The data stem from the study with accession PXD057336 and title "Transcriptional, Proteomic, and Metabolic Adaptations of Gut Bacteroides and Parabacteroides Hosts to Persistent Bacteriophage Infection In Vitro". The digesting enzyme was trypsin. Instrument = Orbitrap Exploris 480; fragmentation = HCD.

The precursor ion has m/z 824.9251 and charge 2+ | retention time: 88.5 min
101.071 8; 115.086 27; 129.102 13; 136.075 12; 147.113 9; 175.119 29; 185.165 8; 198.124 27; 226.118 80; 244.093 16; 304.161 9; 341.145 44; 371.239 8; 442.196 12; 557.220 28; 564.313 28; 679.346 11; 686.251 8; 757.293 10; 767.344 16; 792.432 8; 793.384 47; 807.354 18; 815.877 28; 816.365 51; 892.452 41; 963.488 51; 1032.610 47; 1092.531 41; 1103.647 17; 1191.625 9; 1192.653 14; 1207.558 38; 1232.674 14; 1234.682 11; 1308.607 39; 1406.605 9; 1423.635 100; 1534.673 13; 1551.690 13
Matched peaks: 101.07 immonium Q; 129.10 y1-H2O; 147.11 y1; 1032.61 y9; 1103.65 y10; 1234.68 y11
Candidates, best first:
1) NGNEMAPITQFVSIK, probability 90%
Formula: C72H117N19O23S
Mass error: +4.0 ppm
Precursor neutral mass: 1647.836 Da